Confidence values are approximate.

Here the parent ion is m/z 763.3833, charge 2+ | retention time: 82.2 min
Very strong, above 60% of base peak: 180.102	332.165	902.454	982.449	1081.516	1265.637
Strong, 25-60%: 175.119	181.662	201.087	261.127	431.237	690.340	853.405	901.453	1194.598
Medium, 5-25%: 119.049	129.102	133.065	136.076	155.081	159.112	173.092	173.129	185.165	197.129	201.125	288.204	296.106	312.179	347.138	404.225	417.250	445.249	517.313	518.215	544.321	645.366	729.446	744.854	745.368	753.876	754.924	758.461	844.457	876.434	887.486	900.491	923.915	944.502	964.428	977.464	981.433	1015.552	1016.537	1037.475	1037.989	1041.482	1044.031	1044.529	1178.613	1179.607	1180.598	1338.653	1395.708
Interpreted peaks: 175.119 is y1 +R; 288.204 is y2 +I; 417.250 is y3 +E; 690.340 is y6 +SAD; 853.405 is y7 +Y; 982.449 is y8 +E; 1081.516 is y9 +V; 1194.598 is y10 +L; 1265.637 is y11 +A; 261.127 is b2 +LM[+15.9949]; 332.165 is b3 +A; 445.249 is b4 +L; 544.321 is b5 +V; 197.129 is b2-CH4SO; 136.076 is Imm-Y
Interpretation: LM[+15.9949]ALVEYSADEIR
Confidence in the match: almost certain
Not ruled out: n/a
Mods: oxidation on M2
Elemental formula: C66H108N16O23S
Precursor mass error: +1.7 ppm
Organism: Mycobacterium tuberculosis
Measured neutral mass: 1524.752 Da
Residues the ladder does not order: L1-M2, S8-D10

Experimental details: Sample organism: Mycobacterium tuberculosis H37Rv. Protease used: trypsin. Measurements were performed with Orbitrap Eclipse as the instrument.